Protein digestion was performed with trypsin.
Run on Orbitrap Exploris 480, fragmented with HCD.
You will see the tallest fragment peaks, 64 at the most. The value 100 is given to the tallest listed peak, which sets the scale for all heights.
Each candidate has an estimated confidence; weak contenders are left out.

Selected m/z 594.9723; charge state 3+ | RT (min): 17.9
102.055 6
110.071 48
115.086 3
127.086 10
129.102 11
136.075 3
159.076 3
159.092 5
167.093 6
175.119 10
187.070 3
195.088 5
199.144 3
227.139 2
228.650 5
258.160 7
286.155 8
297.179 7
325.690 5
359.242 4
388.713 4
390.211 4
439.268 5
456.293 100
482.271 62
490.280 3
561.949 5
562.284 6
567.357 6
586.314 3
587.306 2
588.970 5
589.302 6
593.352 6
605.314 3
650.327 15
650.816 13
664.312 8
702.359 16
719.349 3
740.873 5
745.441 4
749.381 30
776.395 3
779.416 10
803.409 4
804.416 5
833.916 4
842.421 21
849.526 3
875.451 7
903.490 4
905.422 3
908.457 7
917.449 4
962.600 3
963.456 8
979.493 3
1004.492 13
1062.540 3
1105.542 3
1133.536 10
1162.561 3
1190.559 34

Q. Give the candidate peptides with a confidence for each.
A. VWYRQAAEEGHPLAR
Confidence: very strong, 99%

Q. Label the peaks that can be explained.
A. 102.055 (immonium E) | 110.071 (immonium H) | 136.075 (immonium Y) | 159.092 (immonium W) | 167.093 (GH-CO internal) | 175.119 (y1) | 195.088 (GH internal) | 228.650 (y4²⁺) | 258.160 (a2) | 286.155 (b2) | 297.179 (y5²⁺) | 325.690 (y6²⁺) | 359.242 (y3) | 390.211 (y7²⁺) | 439.268 (y4-NH3) | 456.293 (y4) | 561.949 (y14³⁺) | 562.284 (y14³⁺ isotope) | 587.306 (b4-H2O) | 588.970 (precursor-H2O³⁺) | 589.302 (precursor-NH3³⁺) | 593.352 (y5) | 605.314 (b4) | 664.312 (b11²⁺) | 740.873 (y13-NH3²⁺) | 749.381 (y13²⁺) | 779.416 (y7) | 804.416 (b6) | 842.421 (y14²⁺) | 875.451 (b7) | 908.457 (y8) | 979.493 (y9) | 1004.492 (b8) | 1105.542 (a9) | 1133.536 (b9) | 1162.561 (a10) | 1190.559 (b10)
Looks chimeric with: DASNTPDMAIR (2+, m/z 595.78): 187.070 (b2) | 490.280 (y4) | 702.359 (y6) | 803.409 (y7) | 917.449 (y8)